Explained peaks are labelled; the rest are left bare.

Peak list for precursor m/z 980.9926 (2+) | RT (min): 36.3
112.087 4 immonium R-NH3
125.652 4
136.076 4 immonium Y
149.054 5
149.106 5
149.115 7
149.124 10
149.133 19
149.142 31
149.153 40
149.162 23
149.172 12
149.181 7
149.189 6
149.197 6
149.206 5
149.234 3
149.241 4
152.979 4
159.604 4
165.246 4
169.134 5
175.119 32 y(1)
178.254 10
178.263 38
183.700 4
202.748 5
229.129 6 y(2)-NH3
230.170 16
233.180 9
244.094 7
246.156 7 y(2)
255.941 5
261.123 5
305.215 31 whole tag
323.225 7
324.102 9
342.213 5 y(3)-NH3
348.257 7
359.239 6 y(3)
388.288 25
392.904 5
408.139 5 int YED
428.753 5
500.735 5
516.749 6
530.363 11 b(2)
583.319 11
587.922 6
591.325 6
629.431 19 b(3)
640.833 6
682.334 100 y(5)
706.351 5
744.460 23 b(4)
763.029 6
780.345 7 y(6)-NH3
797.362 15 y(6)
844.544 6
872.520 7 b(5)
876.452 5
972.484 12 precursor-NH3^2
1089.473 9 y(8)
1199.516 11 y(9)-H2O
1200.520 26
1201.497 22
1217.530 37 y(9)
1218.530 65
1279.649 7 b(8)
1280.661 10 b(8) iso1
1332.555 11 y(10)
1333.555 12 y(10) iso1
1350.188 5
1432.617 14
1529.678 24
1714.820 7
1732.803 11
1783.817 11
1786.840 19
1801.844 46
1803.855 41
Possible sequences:
1. K[TMTpro]PVDQYEDC[Carbamidomethyl]YLAR - 95%
Modified residues: a TMTpro tag on K1 and carbamidomethylation on C9
Theoretical neutral mass: 1959.9685 Da
Precursor mass error: +1.1 ppm
Intensity explained: 35%
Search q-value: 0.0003
Protein match: Serotransferrin (Tf, Q921I1)
Position in protein: 252-264
Protein's organism: Mus musculus
Residues the ladder does not order: K1-P2, Y6-E7, C9-Y10

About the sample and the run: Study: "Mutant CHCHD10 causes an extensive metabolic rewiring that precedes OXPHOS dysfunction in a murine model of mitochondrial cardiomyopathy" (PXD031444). Source species: Mus musculus. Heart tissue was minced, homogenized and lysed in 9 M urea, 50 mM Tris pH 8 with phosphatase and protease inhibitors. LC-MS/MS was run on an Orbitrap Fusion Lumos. Experimental condition: material: heart. The enzyme used for digestion was trypsin. Note that the data were acquired on Orbitrap Fusion Lumos with HCD fragmentation.